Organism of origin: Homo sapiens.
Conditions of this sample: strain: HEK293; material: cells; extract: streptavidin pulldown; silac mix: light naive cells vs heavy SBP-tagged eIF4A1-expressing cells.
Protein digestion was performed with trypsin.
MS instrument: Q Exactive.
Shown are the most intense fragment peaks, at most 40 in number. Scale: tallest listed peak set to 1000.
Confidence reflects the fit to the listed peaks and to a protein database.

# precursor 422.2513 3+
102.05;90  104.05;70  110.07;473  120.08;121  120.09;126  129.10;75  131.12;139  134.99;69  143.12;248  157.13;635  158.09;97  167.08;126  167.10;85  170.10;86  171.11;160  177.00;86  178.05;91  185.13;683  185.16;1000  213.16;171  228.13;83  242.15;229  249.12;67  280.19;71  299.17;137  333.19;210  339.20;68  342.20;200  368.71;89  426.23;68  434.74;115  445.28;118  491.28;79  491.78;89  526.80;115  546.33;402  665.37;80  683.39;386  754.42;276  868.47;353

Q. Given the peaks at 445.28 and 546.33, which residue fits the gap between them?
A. The separation is 101.05, consistent with threonine (T) at residue mass 101.05.

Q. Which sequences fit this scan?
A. IVALNAHTFLR[Label:13C(6)15N(4)] 99%

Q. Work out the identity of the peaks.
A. 110.07 H immonium, 120.08 F immonium, 143.12 internal VA-CO, 171.11 internal VA, 185.13 y1, 185.16 a2, 213.16 b2, 228.13 internal LN, 249.12 internal TF, 299.17 internal ALN, 333.19 y5-H2O++, 342.20 y5++, 368.71 y6-H2O++, 426.23 y7-NH3++, 434.74 y7++, 445.28 y3, 491.28 y8++, 491.78 y8++ isotope, 526.80 y9++, 546.33 y4, 665.37 y5-H2O, 683.39 y5, 754.42 y6, 868.47 y7

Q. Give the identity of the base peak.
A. The ion at m/z 185.16 is a2, corresponding to the first 2 residues (IV), charge 1+, minus CO.